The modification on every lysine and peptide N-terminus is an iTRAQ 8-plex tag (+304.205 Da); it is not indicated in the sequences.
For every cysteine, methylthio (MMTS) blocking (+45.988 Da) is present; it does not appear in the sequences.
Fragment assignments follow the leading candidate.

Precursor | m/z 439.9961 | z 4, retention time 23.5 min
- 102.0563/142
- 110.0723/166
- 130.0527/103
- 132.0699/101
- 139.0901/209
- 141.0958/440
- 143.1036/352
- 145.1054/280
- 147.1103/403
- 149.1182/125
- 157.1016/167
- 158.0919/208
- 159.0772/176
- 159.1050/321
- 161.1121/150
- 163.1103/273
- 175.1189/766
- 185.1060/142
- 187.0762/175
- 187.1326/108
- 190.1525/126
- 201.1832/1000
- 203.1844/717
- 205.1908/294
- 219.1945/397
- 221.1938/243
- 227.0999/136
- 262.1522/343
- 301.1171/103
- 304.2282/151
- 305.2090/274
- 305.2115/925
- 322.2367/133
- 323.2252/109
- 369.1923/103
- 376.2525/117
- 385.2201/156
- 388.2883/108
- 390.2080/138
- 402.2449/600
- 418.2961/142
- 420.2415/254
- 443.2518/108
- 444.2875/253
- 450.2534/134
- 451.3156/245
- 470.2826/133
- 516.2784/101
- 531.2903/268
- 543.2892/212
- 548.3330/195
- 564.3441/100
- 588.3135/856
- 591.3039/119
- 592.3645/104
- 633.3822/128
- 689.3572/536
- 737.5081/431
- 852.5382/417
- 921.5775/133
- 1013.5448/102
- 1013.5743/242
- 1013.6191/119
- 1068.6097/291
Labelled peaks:
  102.0563 immonium E
  158.0919 y1-NH3
  175.1189 y1
  305.2115 intact tag
  385.2201 y3-NH3
  402.2449 y3
  470.2826 b3²⁺
  531.2903 y4
  588.3135 y5
  689.3572 y6
  737.5081 b1
  852.5382 b2
  1068.6097 b4
Proposed sequence: KDSETGENIR
Confidence in the match: 99%
Modified residues: only the fixed ones
Formula: C59[13C]14H125N21[15N]2O26
Precursor mass error: -1.3 ppm
Share of listed intensity explained: 35%
Organism: Homo sapiens
Neutral mass: 1755.955 Da
Stretches of unproven order: N8-I9

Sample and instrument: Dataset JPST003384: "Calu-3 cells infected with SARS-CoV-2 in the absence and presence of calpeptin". organism=Homo sapiens. The study examines how the proteome of the human lung adenocarcinoma cell line Calu-3 changes on SARS-CoV-2 infection. Infection was done with and without calpeptin, a cysteine protease inhibitor that acts on the viral protease Mpro and on host cathepsin L and calpain. Each sample was fractionated, apparently by cation exchange, and the fractions were analysed by LC-MS/MS. Conditions of this sample: strain: Calu-3; material: cells. Digestion was done with trypsin. Spectra from TripleTOF 5600.